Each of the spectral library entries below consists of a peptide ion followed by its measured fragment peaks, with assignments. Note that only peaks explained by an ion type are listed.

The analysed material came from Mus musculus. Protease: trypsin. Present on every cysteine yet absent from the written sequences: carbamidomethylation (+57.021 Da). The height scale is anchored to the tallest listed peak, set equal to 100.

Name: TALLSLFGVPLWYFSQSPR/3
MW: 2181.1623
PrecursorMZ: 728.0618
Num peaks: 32
101.071 17 immonium Q
120.081 100 immonium F
136.076 65 immonium Y
145.097 9 a2
159.091 71 immonium W
173.092 34 b2
173.128 12 int. LS-CO
175.119 23 y1
183.149 33 int. PL-CO
185.128 7 int. AL
197.128 9 int. VP
201.123 15 int. LS
211.144 27 int. PL
227.175 7 int. LL
255.145 11 y2-NH3
268.164 8 b3-H2O
272.171 11 y2
286.175 20 b3
359.204 10 y3
397.223 14 int. PLW
468.281 15 b5-H2O
574.294 37 y5
581.372 8 b6-H2O
640.824 7 y10++
641.325 7 y10++ M+1
704.338 7 y6-NH3
721.359 64 y6
785.452 9 b8-H2O
884.426 56 y7
1070.503 51 y8
1183.586 7 y9
1280.648 39 y10
Posterior probability: 99%

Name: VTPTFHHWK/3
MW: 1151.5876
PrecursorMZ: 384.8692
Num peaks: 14
110.072 100 immonium H
120.081 36 immonium F
129.102 50 y1-H2O
130.086 19 y1-NH3
147.113 23 y1
159.091 13 immonium W
173.128 44 a2
201.123 20 b2
333.191 13 y2
470.253 12 y3
476.742 18 y7++
607.311 9 y4
754.375 10 y5
855.430 14 y6
Posterior probability: 99%

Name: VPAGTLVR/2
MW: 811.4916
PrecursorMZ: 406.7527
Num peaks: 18
101.071 7 int. AG-CO
129.066 4 int. AG
141.102 22 int. PA-CO
158.092 4 y1-NH3
169.097 18 int. PA
169.133 15 a2
175.119 26 y1
187.144 11 int. TL-CO
197.128 12 b2
215.139 4 int. TL
226.118 5 int. PAG
348.215 8 y7-H2O++
357.218 100 y7++
387.272 4 y3
488.324 4 y4
545.342 53 y5
616.378 85 y6
713.429 31 y7
Posterior probability: 99%

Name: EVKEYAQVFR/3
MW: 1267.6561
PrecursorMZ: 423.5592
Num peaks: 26
101.071 30 immonium Q
102.055 18 a1
112.087 5 immonium R-NH3
120.081 43 immonium F
136.076 100 immonium Y
158.092 16 y1-NH3
175.119 80 y1
200.104 7 int. AQ
201.123 30 a2
211.107 7 b2-H2O
247.144 7 int. VF
305.160 27 y2-NH3
322.187 76 y2
339.204 13 b3-H2O
375.201 6 int. QVF
421.256 95 y3
468.245 47 b4-H2O
492.244 10 int. KEYA
531.305 7 y4-H2O
532.287 92 y4-NH3
549.315 60 y4
603.319 28 y5-NH3
631.307 59 b5-H2O
702.346 11 b6-H2O
783.410 6 y6
912.456 6 y7
Posterior probability: 99%

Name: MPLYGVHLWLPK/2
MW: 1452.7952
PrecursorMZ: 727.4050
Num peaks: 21
104.053 32 immonium M
110.072 42 immonium H
129.102 43 y1-H2O
130.086 14 y1-NH3
136.076 48 immonium Y
147.113 24 y1
159.092 17 immonium W
201.107 13 a2
226.155 17 y2-H2O
244.165 100 y2
342.184 53 b3
357.250 15 y3
556.815 13 y9++
661.884 28 y11++
798.397 11 b7
911.480 16 b8
949.564 24 y8
1097.553 19 b9
1112.625 29 y9
1210.639 16 b10
1225.707 14 y10
Posterior probability: 99%